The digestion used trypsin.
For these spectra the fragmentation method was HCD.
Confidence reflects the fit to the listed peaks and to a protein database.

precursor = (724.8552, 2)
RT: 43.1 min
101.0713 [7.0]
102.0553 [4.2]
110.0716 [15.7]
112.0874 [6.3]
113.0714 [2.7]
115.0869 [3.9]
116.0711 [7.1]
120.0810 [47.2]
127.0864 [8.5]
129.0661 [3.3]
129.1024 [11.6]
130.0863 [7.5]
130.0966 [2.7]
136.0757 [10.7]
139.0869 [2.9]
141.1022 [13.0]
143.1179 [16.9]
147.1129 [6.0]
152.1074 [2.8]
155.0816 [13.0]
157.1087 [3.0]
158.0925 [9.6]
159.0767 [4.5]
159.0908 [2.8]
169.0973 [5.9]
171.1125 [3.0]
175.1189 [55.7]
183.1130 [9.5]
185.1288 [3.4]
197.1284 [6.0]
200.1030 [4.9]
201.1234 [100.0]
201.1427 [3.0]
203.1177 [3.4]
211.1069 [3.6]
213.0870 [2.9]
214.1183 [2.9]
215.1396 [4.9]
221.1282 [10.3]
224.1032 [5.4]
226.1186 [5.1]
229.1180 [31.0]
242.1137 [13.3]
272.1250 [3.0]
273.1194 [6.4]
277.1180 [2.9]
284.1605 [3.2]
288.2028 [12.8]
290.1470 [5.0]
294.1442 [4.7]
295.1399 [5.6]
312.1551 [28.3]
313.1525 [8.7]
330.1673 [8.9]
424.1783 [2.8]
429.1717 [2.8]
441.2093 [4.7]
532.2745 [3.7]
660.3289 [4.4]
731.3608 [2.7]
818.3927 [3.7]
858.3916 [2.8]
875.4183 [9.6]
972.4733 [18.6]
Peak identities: a2 at 201.1234 | y1 at 175.1189 | imm F at 120.0810 | b2 at 229.1180 | b3-H2O at 312.1551 | y9 at 972.4733 | int PGS at 242.1137 | int PG at 155.0816 | y8 at 875.4183 | y1-NH3 at 158.0925 | b3 at 330.1673 | int PGSA at 313.1525 | int PG-CO at 127.0864 | imm Q at 101.0713 | y2-NH3 at 273.1194 | imm R-NH3 at 112.0874 | int LT-H2O at 197.1284 | int PGS-H2O at 224.1032 | y2 at 290.1470 | int AQ at 200.1030 | int LT at 215.1396 | int PGSAQ at 441.2093 | int SA at 159.0767 | y5 at 660.3289 | y4 at 532.2745 | y7 at 818.3927 | b2-H2O at 211.1069 | int QE(me) at 272.1250 | y1-H2O at 157.1087 | y8-NH3 at 858.3916 | y6 at 731.3608
Best candidate: DLTFPGSAQE(me)VDR
Confidence: 85%
Other possibilities: n/a
PTMs: methylation on E10
Chemical formula: C62H97N17O23
Error: +1.1 ppm
Explained intensity: 69%
Measured neutral mass: 1447.696 Da